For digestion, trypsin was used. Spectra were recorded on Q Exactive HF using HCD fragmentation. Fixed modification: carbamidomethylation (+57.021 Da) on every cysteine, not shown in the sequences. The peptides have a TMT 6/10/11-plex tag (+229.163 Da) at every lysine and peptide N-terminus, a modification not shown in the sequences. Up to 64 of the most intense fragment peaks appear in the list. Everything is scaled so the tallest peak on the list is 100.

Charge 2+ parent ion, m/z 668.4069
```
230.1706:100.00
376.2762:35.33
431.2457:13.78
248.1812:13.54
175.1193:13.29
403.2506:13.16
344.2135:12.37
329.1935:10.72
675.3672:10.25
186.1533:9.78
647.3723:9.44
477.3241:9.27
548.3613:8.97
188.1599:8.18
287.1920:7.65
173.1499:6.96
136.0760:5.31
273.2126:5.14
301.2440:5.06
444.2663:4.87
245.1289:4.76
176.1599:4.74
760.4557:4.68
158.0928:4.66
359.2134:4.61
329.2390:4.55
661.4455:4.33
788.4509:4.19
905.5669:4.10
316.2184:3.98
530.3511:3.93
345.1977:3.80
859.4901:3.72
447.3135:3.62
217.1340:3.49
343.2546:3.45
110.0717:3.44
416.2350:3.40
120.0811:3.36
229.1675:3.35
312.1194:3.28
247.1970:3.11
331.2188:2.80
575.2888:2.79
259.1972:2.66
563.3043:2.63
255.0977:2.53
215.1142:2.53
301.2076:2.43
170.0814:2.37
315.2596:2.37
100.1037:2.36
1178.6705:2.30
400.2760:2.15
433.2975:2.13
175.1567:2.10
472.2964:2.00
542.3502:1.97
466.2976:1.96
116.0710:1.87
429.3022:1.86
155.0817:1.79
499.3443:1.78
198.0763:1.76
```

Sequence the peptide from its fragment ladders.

Charge 2+ and m/z 668.4069 put the neutral mass of the precursor at 1334.799 Da.

y series, reading in from the C-terminus, initial value water plus a proton (19.018):
y1 376.2762: +357.2584 = K(+229.16)
y2 477.3241: +101.0479 = T
y3 548.3613: +71.0372 = A
y4 661.4455: +113.0842 = L/I
y6 905.5669: +244.1214 = possibly F + P, or L/I + M (order not shown)
Delta (MH+ - last y): 430.24 = possibly N + S, after taking off the terminal +229.16 (order not shown)

b ions, from the N-terminus, starting at a proton (1.007):
b1 287.1920: +286.1847 = G with the terminal +229.16
b2 344.2135: +57.0215 = G
b3 431.2457: +87.0322 = S
b5 675.3672: +244.1215 = possibly F + P, or L/I + M (order not shown)
b6 788.4509: +113.0837 = L/I
b7 859.4901: +71.0392 = A
Interval from the last b ion to the full peptide (MH+ less H2O): 458.31 = possibly K(+229.16) + T (order not shown)

The steps fix GGS<244.1215>LATK, where a mass stands for residues that they leave open. Leu and Ile weigh the same, so both are written L.

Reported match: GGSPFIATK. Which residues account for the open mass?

PF accounts for the 244.1215 gap (calc. 244.121).
Peptide mass: 1334.796 Da (calculated).

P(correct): 99%
Ion assignments: 376.2762 = y1, 477.3241 = y2, 548.3613 = y3, 661.4455 = y4, 905.5669 = y6, 287.1920 = b1, 344.2135 = b2, 431.2457 = b3, 675.3672 = b5, 788.4509 = b6, 859.4901 = b7, 530.3511 = y3-H2O, 259.1972 = a1, 316.2184 = a2, 403.2506 = a3, 647.3723 = a5, 760.4557 = a6, 120.0811 = immonium F, 230.1706 = whole tag